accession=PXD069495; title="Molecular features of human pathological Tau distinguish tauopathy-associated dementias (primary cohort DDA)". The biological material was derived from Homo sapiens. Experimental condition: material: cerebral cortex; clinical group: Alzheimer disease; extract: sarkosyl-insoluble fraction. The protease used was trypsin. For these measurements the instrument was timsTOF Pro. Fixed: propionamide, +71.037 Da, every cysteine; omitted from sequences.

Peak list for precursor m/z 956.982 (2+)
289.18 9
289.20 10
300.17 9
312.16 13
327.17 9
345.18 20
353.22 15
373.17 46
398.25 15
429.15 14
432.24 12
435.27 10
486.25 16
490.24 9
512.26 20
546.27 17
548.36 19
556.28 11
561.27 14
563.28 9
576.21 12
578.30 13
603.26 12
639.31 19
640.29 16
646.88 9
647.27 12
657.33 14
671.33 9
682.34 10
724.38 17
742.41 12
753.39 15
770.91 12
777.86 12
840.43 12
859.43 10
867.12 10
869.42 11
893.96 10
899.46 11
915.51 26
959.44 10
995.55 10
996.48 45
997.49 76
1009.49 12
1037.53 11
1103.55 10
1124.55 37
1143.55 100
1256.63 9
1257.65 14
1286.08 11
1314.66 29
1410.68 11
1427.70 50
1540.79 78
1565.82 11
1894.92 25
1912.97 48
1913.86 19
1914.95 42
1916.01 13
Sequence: ESGVINGLFSDDMLFLR
Match probability: 0.90
Also possible: none found
Elemental formula: C85H133N21O27S
Theoretical neutral mass: 1911.9400 Da
Intensity explained: 38%
Bond coverage: 7 of 16
Protein: WD repeat-containing protein 47 (WDR47, O94967)
Location: 37-53
Precursor neutral mass: 1911.949 Da
Stretches of unproven order: E1-V4, N6-G7, S10-M13, F15-R17
Interpreted peaks: {"y3": 435.27, "y4": 548.36, "y8": 996.48, "y9": 1143.55, "y10": 1256.63, "y12": 1427.70, "y13": 1540.79, "b4": 373.17, "b5": 486.25, "b7": 657.33, "y12-NH3": 1410.68, "y15-NH3++": 840.43, "b7-H2O": 639.31, "b7-NH3": 640.29, "b9-H2O": 899.46, "a4": 345.18}